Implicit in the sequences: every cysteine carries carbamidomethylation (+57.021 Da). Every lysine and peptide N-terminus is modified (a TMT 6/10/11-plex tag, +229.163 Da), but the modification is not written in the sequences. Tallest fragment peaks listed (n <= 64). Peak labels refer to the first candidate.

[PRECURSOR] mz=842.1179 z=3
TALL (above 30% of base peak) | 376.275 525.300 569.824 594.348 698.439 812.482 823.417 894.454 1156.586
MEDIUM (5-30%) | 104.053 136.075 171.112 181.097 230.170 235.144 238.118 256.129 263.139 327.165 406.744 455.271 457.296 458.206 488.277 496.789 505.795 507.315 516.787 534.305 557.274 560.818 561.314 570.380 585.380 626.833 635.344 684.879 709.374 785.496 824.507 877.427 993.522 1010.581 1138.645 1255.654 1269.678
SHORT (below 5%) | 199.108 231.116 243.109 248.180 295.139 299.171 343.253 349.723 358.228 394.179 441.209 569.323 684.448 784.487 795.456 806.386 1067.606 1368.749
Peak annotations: {"812.482": "b6", "894.454": "y6", "594.348": "y3", "376.275": "y1", "823.417": "y5", "698.439": "b5", "1156.586": "y8", "993.522": "y7", "570.380": "b4", "327.165": "int. PTGA", "709.374": "y4", "507.315": "y2", "1138.645": "b10", "230.170": "intact tag", "457.296": "b3", "235.144": "int. VY-CO", "136.075": "immonium Y", "263.139": "int. VY", "238.118": "int. PTG-H2O", "1255.654": "y9", "1269.678": "b11", "104.053": "immonium M", "877.427": "y6-NH3", "256.129": "int. PTG", "557.274": "int. PTGAMV", "458.206": "int. PTGAM", "181.097": "int. PT-H2O", "1010.581": "b8", "171.112": "int. AV", "1368.749": "b12", "199.108": "int. PT", "231.116": "int. MV", "806.386": "y5-NH3", "795.456": "b6-NH3", "394.179": "int. MVY", "1067.606": "b9", "441.209": "int. QNPT", "784.487": "a6", "243.109": "int. QN", "358.228": "b2"}
Possible sequences:
- GAVIQNPTGAMVYVANDSMK (very strong, 99%)
Modifications: only the fixed ones
Calculated mass: 2523.3231 Da
Mass error: +3.5 ppm
From protein: Efflux RND transporter periplasmic adaptor subunit (E8L03_11755, A0ABX6NG16)
Position in protein: 331-350
Organism: Oceanidesulfovibrio marinus
Neutral mass: 2523.332 Da
Order not shown by the fragments: G1-A2, P7-T8

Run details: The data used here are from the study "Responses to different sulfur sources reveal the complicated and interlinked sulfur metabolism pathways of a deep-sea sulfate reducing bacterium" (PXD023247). The material is from Oceanidesulfovibrio marinus. Experimental condition: run type: fraction series; strain: CS1; material: cells. Cleavage enzyme: trypsin. Mass spectrometer: Q Exactive Plus. Fragmentation method: HCD.